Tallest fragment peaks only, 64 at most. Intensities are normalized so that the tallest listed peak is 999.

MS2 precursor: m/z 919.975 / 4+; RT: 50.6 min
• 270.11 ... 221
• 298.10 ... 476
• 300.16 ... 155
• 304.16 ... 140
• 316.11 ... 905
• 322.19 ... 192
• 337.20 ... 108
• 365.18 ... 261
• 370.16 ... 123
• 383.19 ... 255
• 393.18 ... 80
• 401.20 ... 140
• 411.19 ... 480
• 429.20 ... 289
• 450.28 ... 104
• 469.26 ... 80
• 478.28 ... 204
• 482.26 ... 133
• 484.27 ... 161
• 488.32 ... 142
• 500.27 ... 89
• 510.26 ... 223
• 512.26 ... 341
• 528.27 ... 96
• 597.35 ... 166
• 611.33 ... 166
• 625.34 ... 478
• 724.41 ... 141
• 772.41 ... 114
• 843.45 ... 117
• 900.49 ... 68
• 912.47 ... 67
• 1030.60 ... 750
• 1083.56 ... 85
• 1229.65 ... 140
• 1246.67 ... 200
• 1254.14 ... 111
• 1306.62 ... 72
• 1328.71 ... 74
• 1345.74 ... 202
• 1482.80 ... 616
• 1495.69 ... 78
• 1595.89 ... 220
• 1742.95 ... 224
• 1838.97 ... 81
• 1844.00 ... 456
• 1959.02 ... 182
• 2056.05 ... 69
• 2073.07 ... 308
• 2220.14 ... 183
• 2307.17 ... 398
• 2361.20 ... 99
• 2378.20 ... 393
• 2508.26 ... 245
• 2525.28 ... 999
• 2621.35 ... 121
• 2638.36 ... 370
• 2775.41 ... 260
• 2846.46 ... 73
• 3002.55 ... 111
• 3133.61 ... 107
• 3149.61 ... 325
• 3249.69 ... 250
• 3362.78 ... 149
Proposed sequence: EGELVFGVAHIFASFNDTFIHVTDLSGRETLVR (confidence 99%)
PTMs: none
Matched intensity: 73%
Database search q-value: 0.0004
Residues whose order the peaks leave open: E1-E3, G7-V8, T23-D24, L25-E29, T30-R33
Explained peaks: 2525.28 = y22+, 316.11 = b3+, 1030.60 = y9+, 1482.80 = y13+, 411.19 = b4-H2O+, 298.10 = b3-H2O+, 1844.00 = y16+, 2307.17 = y20+, 2378.20 = y21+, 2638.36 = y23+, 3149.61 = y28+, 2073.07 = y18+, 429.20 = b4+, 2775.41 = y24+, 2508.26 = y22-NH3+, 1742.95 = y15+, 510.26 = b5-H2O+, 1595.89 = y14+, 1345.74 = y12+, 1246.67 = y11+, 322.19 = internal AHI, 2220.14 = y19+, 1959.02 = y17+, 300.16 = internal GEL, 488.32 = y4+, 1229.65 = y11-NH3+, 401.20 = a4+, 304.16 = internal VFG, 2621.35 = y23-NH3+, 3002.55 = y27+, 1254.14 = y22-H2O++, 2361.20 = y21-NH3+, 528.27 = b5+, 500.27 = a5+, 1083.56 = y29+++, 469.26 = internal AHIF, 1328.71 = y12-NH3+, 2846.46 = y25+, 2056.05 = y18-NH3+, 900.49 = y8-NH3+

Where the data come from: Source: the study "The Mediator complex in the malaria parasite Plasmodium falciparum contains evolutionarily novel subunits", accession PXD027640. Sample origin: Plasmodium falciparum 3D7. The study asks whether Plasmodium falciparum has a Mediator complex. It identifies interaction partners of the conserved Mediator subunit PfMed31 by co-immunoprecipitation of HA-tagged PfMed31 from parasites, followed by mass spectrometry. Only one pull-down run is deposited. Experimental condition: strain: 3D7; genotype: PfMed31 HA-tagged; treatment: bait: PfMed31-HA. The digestion used trypsin. Instrument | Q Exactive.